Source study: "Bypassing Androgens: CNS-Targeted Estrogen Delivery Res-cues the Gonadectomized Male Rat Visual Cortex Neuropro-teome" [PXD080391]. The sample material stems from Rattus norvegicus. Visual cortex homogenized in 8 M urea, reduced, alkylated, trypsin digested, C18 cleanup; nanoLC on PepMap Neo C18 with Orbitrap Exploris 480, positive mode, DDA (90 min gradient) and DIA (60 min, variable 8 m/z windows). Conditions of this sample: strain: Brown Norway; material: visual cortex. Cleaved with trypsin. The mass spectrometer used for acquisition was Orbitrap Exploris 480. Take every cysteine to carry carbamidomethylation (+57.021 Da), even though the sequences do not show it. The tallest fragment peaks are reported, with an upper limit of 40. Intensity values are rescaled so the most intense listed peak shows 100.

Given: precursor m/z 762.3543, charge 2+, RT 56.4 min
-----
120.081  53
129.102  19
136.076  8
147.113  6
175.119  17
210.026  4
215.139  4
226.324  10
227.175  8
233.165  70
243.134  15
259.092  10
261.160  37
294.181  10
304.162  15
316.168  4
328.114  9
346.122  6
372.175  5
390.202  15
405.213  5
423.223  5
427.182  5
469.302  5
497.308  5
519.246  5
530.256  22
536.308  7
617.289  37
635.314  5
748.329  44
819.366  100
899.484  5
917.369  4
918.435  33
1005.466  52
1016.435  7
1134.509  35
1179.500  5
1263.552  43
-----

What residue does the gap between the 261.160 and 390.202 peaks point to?
The match is glutamate (E): gap 129.042, residue mass 129.043.

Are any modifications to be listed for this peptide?
Negative.

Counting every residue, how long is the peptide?
Residues: 13.

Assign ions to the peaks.
175.119 → y1
304.162 → y2
530.256 → y4
617.289 → y5
748.329 → y6
819.366 → y7
918.435 → y8
1005.466 → y9
1134.509 → y10
1263.552 → y11
261.160 → b2
390.202 → b3
519.246 → b4
233.165 → a2
215.139 → LE-CO internal
243.134 → LE internal
259.092 → EE internal
328.114 → EES-H2O internal
346.122 → EES internal
372.175 → LEE internal
120.081 → F immonium

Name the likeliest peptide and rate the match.
FLEESVAMSPEER
P(correct): 0.99
Could also be: none

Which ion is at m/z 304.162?
That peak, m/z 304.162, is y2: the last 2 residues (ER), charge 1+.

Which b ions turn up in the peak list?
b2, b3 and b4.